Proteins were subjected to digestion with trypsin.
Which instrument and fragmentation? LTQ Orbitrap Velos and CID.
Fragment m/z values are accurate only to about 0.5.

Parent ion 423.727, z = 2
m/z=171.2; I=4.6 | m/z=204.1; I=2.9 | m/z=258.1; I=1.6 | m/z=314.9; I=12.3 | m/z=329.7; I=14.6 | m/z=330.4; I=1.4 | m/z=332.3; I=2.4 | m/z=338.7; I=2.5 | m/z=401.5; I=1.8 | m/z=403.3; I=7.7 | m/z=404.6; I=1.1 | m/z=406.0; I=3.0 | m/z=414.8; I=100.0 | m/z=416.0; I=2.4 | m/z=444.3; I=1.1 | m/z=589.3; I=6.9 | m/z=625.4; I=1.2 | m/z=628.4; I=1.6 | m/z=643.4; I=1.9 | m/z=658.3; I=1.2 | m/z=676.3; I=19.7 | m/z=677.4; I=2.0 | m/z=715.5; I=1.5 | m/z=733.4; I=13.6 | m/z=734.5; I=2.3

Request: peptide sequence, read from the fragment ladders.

Precursor: m/z 423.727; charge: 2+; neutral mass: 845.439 Da.

y ions read from the C-terminal end; the starting point is water plus a proton (19.018):
y2 204.1: +185.1 = maybe A + N, or G + K/Q; order not shown
y3 332.3: +128.2 = K/Q
y4 403.3: +71.0 = A
y5 589.3: +186.0 = W
y6 676.3: +87.0 = S
y7 733.4: +57.1 = G
From the end of the y ladder to the whole peptide (MH+): 113.0 = L/I

b fragments, read from the N-terminus, starting with one proton (1.007):
b2 171.2: +170.2 = maybe A + V, or G + L/I; order not shown
b4 444.3: +273.1 = maybe C(+57.02) + L/I, or S + W; order not shown
b6 643.4: +199.1 = maybe A + K/Q; order not shown
Whole peptide (MH+, less water) minus the last b ion: 185.0 = maybe A + N, or G + K/Q; order not shown

Putting the steps together: LGSWA(K/Q)<gap 185.1>. This is not a full sequence. Any L could be I.

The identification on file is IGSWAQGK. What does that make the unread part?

185.1 = GK (calculated 185.116)
Calculated mass 845.440 Da; observed 845.439 Da.

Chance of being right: 0.99
Peak annotations: b2 171.2, y2 204.1, y6-H2O++ 329.7, y3 332.3, y6++ 338.7, y4 403.3, p-H2O++ 414.8, b4 444.3, y5 589.3, b6 643.4, y6 676.3, y6 isotope 677.4, y7 733.4, y7 isotope 734.5